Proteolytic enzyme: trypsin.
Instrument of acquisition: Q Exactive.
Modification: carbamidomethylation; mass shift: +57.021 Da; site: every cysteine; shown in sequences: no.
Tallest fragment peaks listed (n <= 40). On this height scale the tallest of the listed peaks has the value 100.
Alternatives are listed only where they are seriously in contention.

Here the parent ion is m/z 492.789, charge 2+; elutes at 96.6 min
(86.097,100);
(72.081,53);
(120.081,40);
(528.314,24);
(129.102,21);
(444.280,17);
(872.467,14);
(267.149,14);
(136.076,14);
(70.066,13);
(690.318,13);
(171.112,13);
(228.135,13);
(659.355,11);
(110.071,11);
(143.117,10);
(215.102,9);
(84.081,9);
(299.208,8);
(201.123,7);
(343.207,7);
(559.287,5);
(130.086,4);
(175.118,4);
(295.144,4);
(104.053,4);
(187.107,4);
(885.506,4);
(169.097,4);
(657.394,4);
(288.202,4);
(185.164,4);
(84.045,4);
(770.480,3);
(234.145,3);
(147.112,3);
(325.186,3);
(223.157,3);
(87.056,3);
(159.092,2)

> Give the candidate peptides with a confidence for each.
VDLNVPLSK - 99%

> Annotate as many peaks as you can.
86.097 imm. L/I, 72.081 imm. V, 129.102 y1-H2O, 444.280 y4, 70.066 imm. P, 215.102 b2, 84.081 imm. K-NH3, 201.123 internal LS, 130.086 y1-NH3, 187.107 a2, 885.506 y8, 657.394 y6, 770.480 y7, 234.145 y2, 147.112 y1, 87.056 imm. N
Likely interfering peptide: LGGVMPNLGK (2+), giving 171.112 b2, 228.135 b3, 528.314 y5, 659.355 y6, 872.467 y9